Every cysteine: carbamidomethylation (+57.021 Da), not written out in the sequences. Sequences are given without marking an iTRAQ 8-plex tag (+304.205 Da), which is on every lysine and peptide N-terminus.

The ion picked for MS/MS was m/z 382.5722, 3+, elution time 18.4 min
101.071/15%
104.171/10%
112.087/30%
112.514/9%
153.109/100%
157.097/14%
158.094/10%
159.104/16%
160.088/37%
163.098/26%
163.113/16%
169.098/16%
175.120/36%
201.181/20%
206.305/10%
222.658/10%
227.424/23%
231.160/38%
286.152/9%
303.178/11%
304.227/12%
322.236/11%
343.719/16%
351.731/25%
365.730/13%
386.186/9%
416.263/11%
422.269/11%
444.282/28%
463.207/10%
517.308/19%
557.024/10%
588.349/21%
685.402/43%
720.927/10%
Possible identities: {"RPATLQR": "99%"}
Mods: only the fixed ones | Formula: C42[13C]7H88N17[15N]O13 | Precursor error: -3.1 ppm | Backbone bonds with an ion: 6 of 6 | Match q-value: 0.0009 | Neutral mass: 1144.695 Da
Assigned peaks:
175.120 → y1+
303.178 → y2+
416.263 → y3+
517.308 → y4+
588.349 → y5+
685.402 → y6+
231.160 → b1++
365.730 → b4++
422.269 → b5++
158.094 → y1-NH3+
286.152 → y2-NH3+
101.071 → imm(Q)
112.087 → imm(R-NH3)

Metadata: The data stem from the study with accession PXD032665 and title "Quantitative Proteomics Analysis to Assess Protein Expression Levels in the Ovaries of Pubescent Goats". Organism: Capra hircus. Sample conditions: strain: Anhui white goat; material: ovary; itraq mix: prepubertal and pubertal ovaries. Peptides were produced with trypsin as the protease. Data acquired on Q Exactive HF.